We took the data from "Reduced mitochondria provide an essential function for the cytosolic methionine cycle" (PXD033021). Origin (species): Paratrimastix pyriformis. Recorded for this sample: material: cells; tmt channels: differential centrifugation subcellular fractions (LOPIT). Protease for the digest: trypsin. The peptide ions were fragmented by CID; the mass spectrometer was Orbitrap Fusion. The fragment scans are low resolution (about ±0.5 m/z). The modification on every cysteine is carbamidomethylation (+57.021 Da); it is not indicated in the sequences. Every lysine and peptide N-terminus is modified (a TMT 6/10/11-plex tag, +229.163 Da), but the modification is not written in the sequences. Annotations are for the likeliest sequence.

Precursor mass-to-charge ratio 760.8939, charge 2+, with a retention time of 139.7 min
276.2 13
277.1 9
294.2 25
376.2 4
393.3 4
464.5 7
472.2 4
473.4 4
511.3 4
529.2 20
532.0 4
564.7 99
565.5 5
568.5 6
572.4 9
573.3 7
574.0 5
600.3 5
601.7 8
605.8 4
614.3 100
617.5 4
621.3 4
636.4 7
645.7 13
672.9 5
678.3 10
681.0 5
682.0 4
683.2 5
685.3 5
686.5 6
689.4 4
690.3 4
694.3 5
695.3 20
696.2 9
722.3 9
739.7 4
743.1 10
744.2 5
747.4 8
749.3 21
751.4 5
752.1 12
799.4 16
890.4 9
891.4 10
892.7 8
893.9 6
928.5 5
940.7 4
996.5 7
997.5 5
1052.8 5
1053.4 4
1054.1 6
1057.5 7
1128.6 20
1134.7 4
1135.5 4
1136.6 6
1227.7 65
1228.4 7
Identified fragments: 294.2 y2 +QF; 393.3 y3 +V; 722.3 y6 +EEA; 572.4 b3 +DNI; 686.5 b4 +N; 799.4 b5 +I; 928.5 b6 +E; 1057.5 b7 +E; 1128.6 b8 +A; 1227.7 b9 +V; 276.2 y2-H2O; 376.2 y3-NH3; 752.1 precursor-H2O^2
First choice: DNINIEEAVQF (prob. 99%)
Modified residues: only the fixed ones; Chemical formula: C64[13C]4H106N15[15N]O23; Theoretical neutral mass: 1519.7721 Da; Mass error: +0.7 ppm; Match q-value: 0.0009; Protein match: Ras-related protein Rab (PAPYR_3083, A0ABQ8UNR5); Species: Paratrimastix pyriformis; Precursor neutral mass: 1519.773 Da; Order not fixed by the main ion series: D1-I3, Q10-F11